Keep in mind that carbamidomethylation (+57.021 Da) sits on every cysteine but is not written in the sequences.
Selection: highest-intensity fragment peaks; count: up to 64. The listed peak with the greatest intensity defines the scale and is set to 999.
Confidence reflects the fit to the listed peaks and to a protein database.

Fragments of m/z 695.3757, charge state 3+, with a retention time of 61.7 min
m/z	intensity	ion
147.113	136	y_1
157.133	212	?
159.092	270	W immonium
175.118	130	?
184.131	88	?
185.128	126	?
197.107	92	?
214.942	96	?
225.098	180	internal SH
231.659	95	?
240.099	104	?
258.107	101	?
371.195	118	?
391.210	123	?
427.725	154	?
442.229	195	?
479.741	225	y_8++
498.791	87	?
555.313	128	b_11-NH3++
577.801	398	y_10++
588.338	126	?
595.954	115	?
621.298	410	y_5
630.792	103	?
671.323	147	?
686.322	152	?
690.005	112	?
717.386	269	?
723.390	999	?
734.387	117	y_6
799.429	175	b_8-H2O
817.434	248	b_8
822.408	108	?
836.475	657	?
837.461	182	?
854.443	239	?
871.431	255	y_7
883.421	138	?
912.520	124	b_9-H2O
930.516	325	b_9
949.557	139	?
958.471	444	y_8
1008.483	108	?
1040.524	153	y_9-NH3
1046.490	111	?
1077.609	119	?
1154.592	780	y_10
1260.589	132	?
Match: KLSNTATTIPVSHISSNWK
Confidence: 0.90
Molecular formula: C92H150N26O29
Share of listed intensity explained: 44%
Cleavages seen: 7 of 18
From protein: Iron hydroxamate-binding lipoprotein (BATR1942_19455, A0ABM5M3R6)
Organism: Bacillus atrophaeus
Precursor neutral mass: 2083.105 Da
Order not fixed by the main ion series: K1-T8, P10-V11, S15-W18
Probable co-eluting peptide: AIEQILPSNHIR (2+), giving y_1 175.12, b_2 185.13, b_4 442.23, y_6 723.39, y_7 836.48, y_8 949.56, y_9 1077.61

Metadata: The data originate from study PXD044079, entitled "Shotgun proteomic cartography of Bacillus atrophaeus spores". Sample: Bacillus atrophaeus ATCC 9372. Conditions of this sample: strain: ATCC 9372; material: spores; extract: SDS-PAGE single band, trypsin digest. Protease used: trypsin. Data were collected on Q Exactive HF.